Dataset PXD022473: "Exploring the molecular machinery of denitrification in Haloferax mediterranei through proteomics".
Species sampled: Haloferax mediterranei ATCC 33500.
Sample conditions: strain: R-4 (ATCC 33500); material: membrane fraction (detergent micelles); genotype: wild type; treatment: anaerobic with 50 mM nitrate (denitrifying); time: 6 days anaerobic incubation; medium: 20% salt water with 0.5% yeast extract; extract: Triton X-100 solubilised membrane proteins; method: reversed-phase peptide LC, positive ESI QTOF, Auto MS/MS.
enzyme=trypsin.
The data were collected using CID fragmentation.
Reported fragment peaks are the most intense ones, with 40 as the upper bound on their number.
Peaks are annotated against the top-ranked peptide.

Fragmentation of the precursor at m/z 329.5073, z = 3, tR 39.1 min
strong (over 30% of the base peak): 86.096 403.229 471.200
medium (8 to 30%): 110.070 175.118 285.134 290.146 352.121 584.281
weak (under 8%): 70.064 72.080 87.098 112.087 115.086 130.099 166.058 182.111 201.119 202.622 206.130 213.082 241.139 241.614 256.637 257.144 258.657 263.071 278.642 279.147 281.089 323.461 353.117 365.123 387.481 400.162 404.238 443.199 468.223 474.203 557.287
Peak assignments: 175.12 [y1], 290.15 [y2], 403.23 [y3], 258.66 [y4²⁺], 285.13 [b2], 400.16 [b3], 471.20 [b4], 584.28 [b5], 86.10 [imm. L/I], 110.07 [imm. H], 112.09 [imm. R-NH3], 87.10 [imm. L/I+i]
Peptide call: FHDALLDR (prob. 0.99)
Modifications: none; Chemical formula: C44H67N13O13; Backbone bonds with an ion: 6 of 7; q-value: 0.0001; Protein: Aldehyde dehydrogenase (gabD2, I3R7V3); Position in protein: 81-88; Protein's organism: Haloferax mediterranei; Precursor neutral mass: 985.500 Da; Residues whose order the peaks leave open: F1-H2